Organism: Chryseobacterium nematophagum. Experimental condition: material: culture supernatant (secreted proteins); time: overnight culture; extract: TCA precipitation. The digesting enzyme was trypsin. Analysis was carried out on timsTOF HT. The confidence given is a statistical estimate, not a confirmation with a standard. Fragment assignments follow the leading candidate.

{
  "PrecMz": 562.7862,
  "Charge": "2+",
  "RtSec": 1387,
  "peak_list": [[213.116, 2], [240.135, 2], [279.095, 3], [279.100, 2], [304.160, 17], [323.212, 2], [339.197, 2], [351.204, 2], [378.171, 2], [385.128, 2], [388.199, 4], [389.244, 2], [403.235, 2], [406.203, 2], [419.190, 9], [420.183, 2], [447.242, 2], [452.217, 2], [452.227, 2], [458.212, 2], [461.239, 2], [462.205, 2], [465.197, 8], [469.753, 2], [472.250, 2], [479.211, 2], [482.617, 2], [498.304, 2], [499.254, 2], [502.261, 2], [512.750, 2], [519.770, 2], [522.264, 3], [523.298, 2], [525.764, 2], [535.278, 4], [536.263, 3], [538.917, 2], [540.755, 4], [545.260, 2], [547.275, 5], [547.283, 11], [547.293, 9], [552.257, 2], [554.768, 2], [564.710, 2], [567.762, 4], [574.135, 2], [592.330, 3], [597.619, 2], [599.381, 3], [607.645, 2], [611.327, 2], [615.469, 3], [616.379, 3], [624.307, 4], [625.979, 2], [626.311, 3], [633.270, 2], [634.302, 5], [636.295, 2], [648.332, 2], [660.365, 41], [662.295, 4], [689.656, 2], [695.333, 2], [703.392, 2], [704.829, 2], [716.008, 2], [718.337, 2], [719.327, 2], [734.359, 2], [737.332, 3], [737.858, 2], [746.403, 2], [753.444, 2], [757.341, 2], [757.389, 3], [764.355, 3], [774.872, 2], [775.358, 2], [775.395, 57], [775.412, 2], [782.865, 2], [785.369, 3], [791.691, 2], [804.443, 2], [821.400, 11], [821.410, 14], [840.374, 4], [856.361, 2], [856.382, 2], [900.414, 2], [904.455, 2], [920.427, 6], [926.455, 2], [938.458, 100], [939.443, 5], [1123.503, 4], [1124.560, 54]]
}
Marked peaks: y2 = 304.160, y3 = 419.190, y4 = 547.283, y5 = 660.365, y6 = 775.395, y6²⁺ = 388.199, y7 = 938.458, b4 = 465.197, b7 = 821.400, y6-H2O = 757.389, parent = 1124.560, YD internal = 279.095
Possible peptides:
- SVYDLKDER | almost certain
Modified residues: none
Calculated monoisotopic mass: 1123.5510 Da
Precursor mass error: +6.1 ppm
Cleavages seen: 6 of 8
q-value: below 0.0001
Source protein: Type IV secretion system putative lipoprotein virB7 (bamD, A0A3M7TCI3)
Residues: 217-225
Species: Chryseobacterium nematophagum
Neutral mass: 1123.558 Da
Order taken from the database: S1-V2, E8-R9